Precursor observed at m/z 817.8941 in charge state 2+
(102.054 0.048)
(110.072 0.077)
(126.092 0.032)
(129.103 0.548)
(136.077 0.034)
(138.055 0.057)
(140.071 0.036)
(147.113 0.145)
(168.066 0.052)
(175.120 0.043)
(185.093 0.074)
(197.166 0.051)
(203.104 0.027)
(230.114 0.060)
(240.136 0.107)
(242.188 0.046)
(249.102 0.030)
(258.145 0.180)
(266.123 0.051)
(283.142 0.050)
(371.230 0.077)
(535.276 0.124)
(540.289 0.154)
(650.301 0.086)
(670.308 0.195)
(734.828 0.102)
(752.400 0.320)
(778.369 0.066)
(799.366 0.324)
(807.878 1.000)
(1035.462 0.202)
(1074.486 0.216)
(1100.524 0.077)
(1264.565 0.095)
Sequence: KLETQGEAQDGTTEK
Confidence: 0.99
Modified residues: none; Molecular formula: C66H111N19O29; Error: -3.6 ppm; Intensity explained: 35%; Bonds covered: 7 of 14; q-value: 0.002; Precursor neutral mass: 1633.774 Da; Peptide ends: one end was not made by the enzyme; Order not shown by the fragments: K1-L2, T4-Q5, G6-A8, G11-E14
Ion assignments: 102.05 immonium E, 129.10 y(1)-H2O, 147.11 y(1), 242.19 b(2), 258.15 y(2)-H2O, 371.23 b(3), 535.28 y(5), 650.30 y(6), 778.37 y(7), 1035.46 y(10), 1100.52 b(10), 1264.57 y(12)

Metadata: The sample originates from Gallus gallus. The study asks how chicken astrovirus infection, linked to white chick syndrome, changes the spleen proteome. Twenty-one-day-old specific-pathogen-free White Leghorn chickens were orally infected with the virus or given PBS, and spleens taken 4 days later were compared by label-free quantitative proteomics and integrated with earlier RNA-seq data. Recorded for this sample: strain: specific-pathogen-free White Leghorn; material: spleen; time: 4 days post-infection. Protein cleavage by trypsin. Tandem mass spectra were obtained on Q Exactive.